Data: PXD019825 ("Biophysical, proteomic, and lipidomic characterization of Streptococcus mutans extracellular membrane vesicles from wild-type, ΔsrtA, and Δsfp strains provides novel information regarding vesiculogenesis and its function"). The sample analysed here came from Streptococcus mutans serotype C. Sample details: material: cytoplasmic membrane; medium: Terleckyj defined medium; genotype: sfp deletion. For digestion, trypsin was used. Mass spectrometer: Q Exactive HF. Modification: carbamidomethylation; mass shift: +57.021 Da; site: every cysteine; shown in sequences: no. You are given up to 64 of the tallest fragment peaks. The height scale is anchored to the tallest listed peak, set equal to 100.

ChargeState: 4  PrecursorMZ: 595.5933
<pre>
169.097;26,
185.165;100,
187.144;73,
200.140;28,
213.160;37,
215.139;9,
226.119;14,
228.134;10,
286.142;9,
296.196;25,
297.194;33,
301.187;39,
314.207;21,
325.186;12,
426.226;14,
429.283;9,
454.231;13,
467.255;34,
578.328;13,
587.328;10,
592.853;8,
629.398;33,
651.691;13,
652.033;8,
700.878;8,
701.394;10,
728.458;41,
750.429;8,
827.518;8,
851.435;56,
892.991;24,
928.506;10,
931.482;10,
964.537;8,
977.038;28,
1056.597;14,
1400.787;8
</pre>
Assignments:
301.187 → y3 +GPK
429.283 → y4 +K
629.398 → y6 +TV
728.458 → y7 +V
1056.597 → y10 +DNV
592.853 → y11^2 +K
1400.787 → y13 +TN(+0.98)
700.878 → y13^2
750.429 → y14^2 +V
892.991 → y17^2 +GVE
928.506 → y18^2 +A
977.038 → y19^2 +P
651.691 → y19^3
213.160 → b2 +VI
314.207 → b3 +T
296.196 → b3-H2O
185.165 → a2
169.097 → internal-PA
187.144 → internal-IT-CO
215.139 → internal-IT
226.119 → internal-PAG
228.134 → internal-AGV
286.142 → internal-GVE
325.186 → internal-PAGV
454.231 → internal-PAGVE
Candidate: VITLPAGVEVTN(+0.98)KDNVVTVKGPK
How sure: 95%
Error: +0.8 ppm; Matched intensity: 72%; Source protein: Large ribosomal subunit protein uL6 (rplF, Q8DS28); Observed mass: 2378.344 Da